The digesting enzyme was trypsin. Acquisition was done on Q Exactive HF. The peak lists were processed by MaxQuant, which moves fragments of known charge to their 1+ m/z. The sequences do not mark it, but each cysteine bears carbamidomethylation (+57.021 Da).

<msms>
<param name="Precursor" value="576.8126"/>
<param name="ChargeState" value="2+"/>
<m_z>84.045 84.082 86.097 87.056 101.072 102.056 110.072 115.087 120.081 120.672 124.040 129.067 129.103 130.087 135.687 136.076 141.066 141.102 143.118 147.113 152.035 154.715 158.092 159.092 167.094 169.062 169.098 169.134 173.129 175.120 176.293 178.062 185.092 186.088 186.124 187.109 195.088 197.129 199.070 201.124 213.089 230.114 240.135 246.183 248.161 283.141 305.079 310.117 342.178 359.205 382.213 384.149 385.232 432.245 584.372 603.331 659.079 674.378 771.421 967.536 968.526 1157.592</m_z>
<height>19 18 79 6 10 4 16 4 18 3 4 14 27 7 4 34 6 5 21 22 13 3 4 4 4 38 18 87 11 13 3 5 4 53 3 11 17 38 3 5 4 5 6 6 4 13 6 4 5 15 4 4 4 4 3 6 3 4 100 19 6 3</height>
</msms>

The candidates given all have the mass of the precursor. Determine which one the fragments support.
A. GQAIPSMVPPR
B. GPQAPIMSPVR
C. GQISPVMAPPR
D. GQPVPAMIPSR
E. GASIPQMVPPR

Selected: D, GQPVPAMIPSR. In terms of matched b and y ions, the counts are 3 for A, 2 for B, 3 for C, 8 for D and 2 for E.

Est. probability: 99%
Labelled peaks: imm(Q-NH3) = 84.045 | imm(L/I) = 86.097 | imm(Q) = 101.072 | a2 = 158.092 | b2-NH3 = 169.062 | y1 = 175.120 | b2 = 186.088 | b3 = 283.141 | y3-NH3 = 342.178 | y3 = 359.205 | b4 = 382.213 | y5 = 603.331 | y7 = 771.421 | y9 = 967.536